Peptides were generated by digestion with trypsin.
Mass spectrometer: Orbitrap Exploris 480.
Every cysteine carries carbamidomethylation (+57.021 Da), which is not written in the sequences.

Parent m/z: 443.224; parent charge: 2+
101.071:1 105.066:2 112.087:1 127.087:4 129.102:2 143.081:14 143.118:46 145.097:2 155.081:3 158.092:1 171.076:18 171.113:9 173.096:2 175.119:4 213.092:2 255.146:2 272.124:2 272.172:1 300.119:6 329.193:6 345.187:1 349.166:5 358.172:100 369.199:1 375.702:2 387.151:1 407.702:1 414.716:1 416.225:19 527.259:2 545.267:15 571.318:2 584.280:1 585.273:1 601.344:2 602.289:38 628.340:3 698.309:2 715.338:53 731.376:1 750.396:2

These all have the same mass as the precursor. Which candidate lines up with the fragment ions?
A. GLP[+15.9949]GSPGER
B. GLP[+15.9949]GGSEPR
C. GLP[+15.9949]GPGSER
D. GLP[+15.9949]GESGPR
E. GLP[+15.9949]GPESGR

Candidate D: GLP[+15.9949]GESGPR. The b and y ions that match come to 7 for A, 8 for B, 7 for C, 10 for D and 7 for E.

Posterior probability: 90%
Peaks accounted for:
112.087 → imm R-NH3
127.087 → GP-CO internal
143.081 → P[+15.9949]G-CO internal
143.118 → a2
155.081 → GP internal
158.092 → y1-NH3
171.076 → P[+15.9949]G internal
171.113 → b2
175.119 → y1
255.146 → y2-NH3
272.172 → y2
300.119 → P[+15.9949]GE internal
329.193 → y3
349.166 → y7-H2O++
358.172 → y7++
387.151 → P[+15.9949]GES internal
414.716 → y8++
416.225 → y4
527.259 → y5-H2O
545.267 → y5
584.280 → y6-H2O
602.289 → y6
698.309 → y7-NH3
715.338 → y7